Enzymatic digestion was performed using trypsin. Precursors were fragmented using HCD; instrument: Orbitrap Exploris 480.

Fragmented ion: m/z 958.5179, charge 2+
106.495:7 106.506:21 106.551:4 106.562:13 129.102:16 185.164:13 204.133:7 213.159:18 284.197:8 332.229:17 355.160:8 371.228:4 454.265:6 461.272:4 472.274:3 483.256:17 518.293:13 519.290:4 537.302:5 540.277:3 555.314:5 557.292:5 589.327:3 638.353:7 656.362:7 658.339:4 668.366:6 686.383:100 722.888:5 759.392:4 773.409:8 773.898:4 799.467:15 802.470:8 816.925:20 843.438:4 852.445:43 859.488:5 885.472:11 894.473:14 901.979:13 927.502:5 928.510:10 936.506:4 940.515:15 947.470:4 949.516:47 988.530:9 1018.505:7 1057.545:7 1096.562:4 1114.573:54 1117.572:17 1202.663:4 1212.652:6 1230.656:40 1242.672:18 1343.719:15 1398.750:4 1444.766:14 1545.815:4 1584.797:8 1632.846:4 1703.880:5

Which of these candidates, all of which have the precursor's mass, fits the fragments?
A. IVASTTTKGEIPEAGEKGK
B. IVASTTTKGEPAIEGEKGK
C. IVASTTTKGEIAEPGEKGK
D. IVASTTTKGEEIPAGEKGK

IVASTTTKGEEIPAGEKGK, option D. For the b and y ions, the match counts are 29 for A, 28 for B, 28 for C and 33 for D.

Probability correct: 99%
Peak annotations: 204.133 = y2, 332.229 = y3, 461.272 = y4, 518.293 = y5, 589.327 = y6, 686.383 = y7, 799.467 = y8, 928.510 = y9, 1057.545 = y10, 1114.573 = y11, 1242.672 = y12, 1343.719 = y13, 1444.766 = y14, 722.888 = y14^2+, 1545.815 = y15, 773.409 = y15^2+, 1632.846 = y16, 816.925 = y16^2+, 1703.880 = y17, 852.445 = y17^2+, 901.979 = y18^2+, 213.159 = b2, 284.197 = b3, 371.228 = b4, 472.274 = b5, 802.470 = b8, 859.488 = b9, 988.530 = b10, 1117.572 = b11, 1230.656 = b12, 1398.750 = b14, 1584.797 = b16, 885.472 = b18^2+, 129.102 = y1-H2O, 668.366 = y7-H2O, 1096.562 = y11-H2O, 843.438 = y17-H2O^2+, 454.265 = b5-H2O, 555.314 = b6-H2O, 656.362 = b7-H2O, 1212.652 = b12-H2O, 185.164 = a2, 1202.663 = a12, 949.516 = precursor-H2O^2+, 355.160 = internal PAGE, 483.256 = internal PAGEK, 540.277 = internal PAGEKG